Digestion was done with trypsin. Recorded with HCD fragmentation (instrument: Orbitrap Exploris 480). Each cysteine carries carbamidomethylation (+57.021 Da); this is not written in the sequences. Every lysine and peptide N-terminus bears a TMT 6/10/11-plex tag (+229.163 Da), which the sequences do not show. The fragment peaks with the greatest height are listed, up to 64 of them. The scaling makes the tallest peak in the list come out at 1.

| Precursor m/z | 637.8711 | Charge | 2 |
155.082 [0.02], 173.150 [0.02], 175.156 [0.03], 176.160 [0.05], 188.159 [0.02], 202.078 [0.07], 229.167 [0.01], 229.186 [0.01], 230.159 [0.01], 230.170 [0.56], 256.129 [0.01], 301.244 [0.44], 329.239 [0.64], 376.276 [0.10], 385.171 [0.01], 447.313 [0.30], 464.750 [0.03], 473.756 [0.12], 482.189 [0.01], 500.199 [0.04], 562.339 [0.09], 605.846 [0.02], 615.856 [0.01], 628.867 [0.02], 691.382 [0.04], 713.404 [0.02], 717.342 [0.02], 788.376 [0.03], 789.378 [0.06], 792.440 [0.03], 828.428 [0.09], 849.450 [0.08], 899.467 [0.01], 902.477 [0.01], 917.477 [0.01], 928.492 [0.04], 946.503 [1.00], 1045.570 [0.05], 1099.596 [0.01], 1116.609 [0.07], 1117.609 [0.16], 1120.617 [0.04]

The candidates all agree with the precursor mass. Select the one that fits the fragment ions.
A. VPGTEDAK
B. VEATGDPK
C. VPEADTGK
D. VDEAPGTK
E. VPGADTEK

VPGTEDAK, option A.

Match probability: 0.99
Fragment matches: 155.082 internal PG, 230.170 cleaved tag, 256.129 internal PGT, 301.244 a1, 329.239 b1, 376.276 y1, 385.171 internal PGTE, 447.313 y2, 464.750 y7-H2O^2, 473.756 y7^2, 500.199 internal PGTED, 562.339 y3, 628.867 p-H2O^2, 691.382 y4, 713.404 b5, 828.428 b6, 849.450 y6, 899.467 b7, 928.492 y7-H2O, 946.503 y7